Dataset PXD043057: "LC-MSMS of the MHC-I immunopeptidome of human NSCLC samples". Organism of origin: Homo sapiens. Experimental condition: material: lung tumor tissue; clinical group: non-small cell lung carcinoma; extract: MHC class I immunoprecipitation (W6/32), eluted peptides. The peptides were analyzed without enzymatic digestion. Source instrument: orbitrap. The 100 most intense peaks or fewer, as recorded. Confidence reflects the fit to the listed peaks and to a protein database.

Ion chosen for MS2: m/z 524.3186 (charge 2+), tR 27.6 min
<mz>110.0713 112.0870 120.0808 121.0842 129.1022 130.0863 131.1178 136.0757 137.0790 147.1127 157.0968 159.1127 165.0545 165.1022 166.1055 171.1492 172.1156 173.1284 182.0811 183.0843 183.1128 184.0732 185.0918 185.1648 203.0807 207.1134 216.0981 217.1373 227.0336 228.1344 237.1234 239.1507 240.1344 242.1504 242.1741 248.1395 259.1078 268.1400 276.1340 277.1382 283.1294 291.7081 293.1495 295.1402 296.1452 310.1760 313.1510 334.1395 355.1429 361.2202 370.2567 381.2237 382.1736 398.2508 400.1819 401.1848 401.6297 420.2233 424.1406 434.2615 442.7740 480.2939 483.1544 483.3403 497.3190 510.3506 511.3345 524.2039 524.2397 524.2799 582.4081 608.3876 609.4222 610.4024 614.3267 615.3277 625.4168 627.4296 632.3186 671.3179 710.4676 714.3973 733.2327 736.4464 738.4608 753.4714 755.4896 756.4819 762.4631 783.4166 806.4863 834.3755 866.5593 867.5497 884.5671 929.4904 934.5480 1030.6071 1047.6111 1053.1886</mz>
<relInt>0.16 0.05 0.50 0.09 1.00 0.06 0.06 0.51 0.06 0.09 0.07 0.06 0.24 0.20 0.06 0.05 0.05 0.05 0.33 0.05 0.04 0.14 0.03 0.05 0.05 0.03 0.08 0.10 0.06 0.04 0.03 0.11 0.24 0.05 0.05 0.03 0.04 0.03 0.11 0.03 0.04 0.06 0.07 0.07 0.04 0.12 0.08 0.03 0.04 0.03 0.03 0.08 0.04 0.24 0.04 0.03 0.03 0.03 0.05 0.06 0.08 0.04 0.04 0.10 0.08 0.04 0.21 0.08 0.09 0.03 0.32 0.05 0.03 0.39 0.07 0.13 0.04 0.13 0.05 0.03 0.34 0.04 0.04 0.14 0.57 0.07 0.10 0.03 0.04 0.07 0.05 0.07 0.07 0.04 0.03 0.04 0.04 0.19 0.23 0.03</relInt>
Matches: {"LQRIVQKY": 0.99}
Molecular formula: C48H82N14O12 | Precursor error: -1.0 ppm | Share of listed intensity explained: 36% | Bond coverage: 7 of 7 | Protein match: Unconventional myosin-Ib (MYO1B, O43795) | Protein positions: 874-881 | Protein's organism: Homo sapiens | Neutral mass: 1046.623 Da | Order not fixed by the main ion series: none
What each peak is: 112.09 = imm(R-NH3), 136.08 = imm(Y), 137.08 = imm(Y)+i, 182.08 = y1, 183.08 = y1+i, 242.15 = b2, 293.15 = y2-NH3, 310.18 = y2, 361.22 = b6-NH3^2, 370.26 = a3, 381.22 = b3-NH3, 398.25 = b3, 420.22 = y3-H2O, 483.34 = a4, 497.32 = internal-QRIV, 511.33 = b4, 582.41 = a5, 610.40 = b5, 710.47 = a6, 738.46 = b6, 806.49 = y6, 866.56 = b7, 934.55 = y7